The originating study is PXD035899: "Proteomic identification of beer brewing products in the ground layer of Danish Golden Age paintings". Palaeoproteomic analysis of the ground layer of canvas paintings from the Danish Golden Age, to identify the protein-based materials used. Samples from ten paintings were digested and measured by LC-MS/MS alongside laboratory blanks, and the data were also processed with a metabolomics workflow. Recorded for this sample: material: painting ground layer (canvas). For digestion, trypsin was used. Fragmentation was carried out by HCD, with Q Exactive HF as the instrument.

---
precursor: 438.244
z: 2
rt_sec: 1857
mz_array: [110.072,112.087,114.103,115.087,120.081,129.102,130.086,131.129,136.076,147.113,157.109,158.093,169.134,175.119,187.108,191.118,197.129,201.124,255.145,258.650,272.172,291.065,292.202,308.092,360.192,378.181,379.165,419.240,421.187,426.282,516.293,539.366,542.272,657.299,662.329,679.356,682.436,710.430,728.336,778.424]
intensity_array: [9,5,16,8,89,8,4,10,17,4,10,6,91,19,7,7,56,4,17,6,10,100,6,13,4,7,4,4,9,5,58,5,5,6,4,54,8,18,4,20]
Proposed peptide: PVYPFPR (0.99)
Modified residues: none
Backbone bonds with an ion: 6 of 6
Protein: Alpha-amylase inhibitor BMAI-1 (IAM1, P16968)
Protein positions: 27-33
Species: Hordeum vulgare
Neutral mass: 874.473 Da
Specificity: one end was not made by the enzyme
Order not shown by the fragments: none
Assigned peaks:
ion	m/z
a2	169.134
imm(F)	120.081
y4	516.293
b2	197.129
y5	679.356
y6	778.424
y1	175.119
y2-NH3	255.145
imm(Y)	136.076
y2	272.172
y1-H2O	157.109
y4(2+)	258.650
y1-NH3	158.093
imm(R-NH3)	112.087
y3	419.240
y5-NH3	662.329
b3	360.192